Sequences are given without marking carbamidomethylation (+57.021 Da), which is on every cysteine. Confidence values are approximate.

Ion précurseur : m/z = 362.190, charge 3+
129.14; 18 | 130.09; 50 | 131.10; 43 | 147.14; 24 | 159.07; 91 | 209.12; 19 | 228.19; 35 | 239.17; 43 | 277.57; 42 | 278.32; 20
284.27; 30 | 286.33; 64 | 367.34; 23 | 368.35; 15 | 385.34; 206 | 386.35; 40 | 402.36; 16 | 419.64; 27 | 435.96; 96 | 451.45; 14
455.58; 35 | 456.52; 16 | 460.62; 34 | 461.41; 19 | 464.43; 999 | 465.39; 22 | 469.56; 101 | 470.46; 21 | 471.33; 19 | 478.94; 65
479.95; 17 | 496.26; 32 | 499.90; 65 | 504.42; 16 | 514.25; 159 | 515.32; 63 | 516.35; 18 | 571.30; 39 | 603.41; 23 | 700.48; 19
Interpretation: RVEEWTHK [99%]
Molecular formula: C48H73N15O14
Theoretical neutral mass: 1083.5461 Da
Intensity explained: 72%
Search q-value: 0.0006
Measured neutral mass: 1083.548 Da
Annotation: 147.14 (y1 +K); 284.27 (y2 +H); 571.30 (y4 +WT); 286.33 (y4²⁺); 464.43 (y7²⁺ +VEE); 514.25 (b4); 469.56 (b7²⁺ +WTH); 130.09 (y1-NH3); 239.17 (b2-NH3); 496.26 (b4-H2O); 228.19 (a2); 385.34 (y3 or b3); 159.07 (imm W); 515.32 (b4+i)

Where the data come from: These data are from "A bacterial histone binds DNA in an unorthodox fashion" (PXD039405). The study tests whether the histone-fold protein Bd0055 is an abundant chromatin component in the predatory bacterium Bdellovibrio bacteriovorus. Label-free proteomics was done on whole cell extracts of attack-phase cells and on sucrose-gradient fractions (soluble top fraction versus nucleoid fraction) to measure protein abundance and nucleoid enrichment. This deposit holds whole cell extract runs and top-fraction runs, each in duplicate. Proteins were subjected to digestion with trypsin. Ions fragmented via CID. Low-resolution MS/MS; allow 0.5 m/z on fragment masses.